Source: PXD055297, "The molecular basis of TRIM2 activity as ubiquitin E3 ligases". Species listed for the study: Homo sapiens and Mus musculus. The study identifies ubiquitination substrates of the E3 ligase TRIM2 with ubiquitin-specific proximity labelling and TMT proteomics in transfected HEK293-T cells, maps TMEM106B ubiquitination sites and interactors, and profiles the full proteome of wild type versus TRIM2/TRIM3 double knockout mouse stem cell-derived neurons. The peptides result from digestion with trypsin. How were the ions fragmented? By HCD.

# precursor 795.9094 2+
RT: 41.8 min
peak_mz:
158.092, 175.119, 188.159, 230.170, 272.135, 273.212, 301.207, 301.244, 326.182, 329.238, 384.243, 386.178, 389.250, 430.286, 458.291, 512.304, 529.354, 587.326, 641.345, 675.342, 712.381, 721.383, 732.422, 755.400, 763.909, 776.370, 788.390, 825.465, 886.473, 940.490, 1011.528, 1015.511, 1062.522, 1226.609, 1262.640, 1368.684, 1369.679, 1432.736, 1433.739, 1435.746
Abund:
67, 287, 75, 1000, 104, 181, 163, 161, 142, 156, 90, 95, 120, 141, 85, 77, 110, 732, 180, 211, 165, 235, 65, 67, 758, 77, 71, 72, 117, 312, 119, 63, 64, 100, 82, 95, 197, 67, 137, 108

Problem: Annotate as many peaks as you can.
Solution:
175.12: y1
587.33: y5
886.47: y8
1015.51: y9
301.21: b1
158.09: y1-NH3
272.14: y2-NH3
386.18: y3-NH3
1226.61: y11-CH4SO
384.24: b2-CH4SO
512.30: b3-CH4SO
641.35: b4-CH4SO
712.38: b5-CH4SO
825.47: b6-CH4SO
940.49: b7-CH4SO
1011.53: b8-CH4SO
273.21: a1
763.91: prec-CH4SO 2+
230.17: cleaved tag

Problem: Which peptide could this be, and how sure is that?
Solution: [+229.1629]-AM[+15.9949]QEAIDAINNR (almost certain, 99%)

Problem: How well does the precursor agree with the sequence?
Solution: Computed m/z 795.9090, giving +0.5 ppm error.